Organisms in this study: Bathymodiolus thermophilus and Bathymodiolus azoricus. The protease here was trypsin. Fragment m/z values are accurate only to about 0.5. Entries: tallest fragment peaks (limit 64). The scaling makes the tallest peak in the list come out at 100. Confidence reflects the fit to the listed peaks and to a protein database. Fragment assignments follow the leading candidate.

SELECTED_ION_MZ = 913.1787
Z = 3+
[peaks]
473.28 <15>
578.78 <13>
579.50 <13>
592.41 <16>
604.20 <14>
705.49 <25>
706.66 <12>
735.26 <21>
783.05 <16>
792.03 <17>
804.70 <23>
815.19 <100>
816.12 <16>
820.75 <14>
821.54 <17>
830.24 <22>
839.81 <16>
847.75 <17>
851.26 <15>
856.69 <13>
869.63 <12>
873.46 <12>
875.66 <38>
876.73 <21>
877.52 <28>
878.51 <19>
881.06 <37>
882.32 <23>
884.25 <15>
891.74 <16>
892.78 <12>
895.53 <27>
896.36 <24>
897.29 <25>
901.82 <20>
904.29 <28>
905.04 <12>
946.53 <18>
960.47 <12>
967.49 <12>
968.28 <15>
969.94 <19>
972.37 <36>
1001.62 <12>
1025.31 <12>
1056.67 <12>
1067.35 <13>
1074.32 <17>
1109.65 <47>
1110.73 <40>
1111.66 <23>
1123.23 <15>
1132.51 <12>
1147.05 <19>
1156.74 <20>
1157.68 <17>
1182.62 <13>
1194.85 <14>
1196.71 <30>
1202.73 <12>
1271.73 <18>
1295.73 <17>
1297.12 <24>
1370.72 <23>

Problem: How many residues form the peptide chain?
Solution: 27 residues.

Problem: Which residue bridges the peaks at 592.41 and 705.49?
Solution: The residue matching the gap of 113.08 is leucine or isoleucine (L/I), residue mass 113.08.

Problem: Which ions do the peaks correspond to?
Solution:
ion	m/z
y6	592.41
y7	705.49
y7 M+1	706.66
y16 2+	815.19
y9	875.66
y9 M+1	876.73
b9-H2O	895.53
y10	946.53
y19 2+	969.94
b11	1109.65
b11 M+1	1110.73
y12	1156.74
y12 M+1	1157.68
y13	1271.73

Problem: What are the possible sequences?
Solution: VTGVDKEAIPVPIFDPLAAVIM(ox)AGGIK (almost certain)

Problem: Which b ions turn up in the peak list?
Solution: b11.

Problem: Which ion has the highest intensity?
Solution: The ion y16 2+ gives the peak at m/z 815.19; it corresponds to the last 16 residues (PIFDPLAAVIMAGGIK), charge 2+.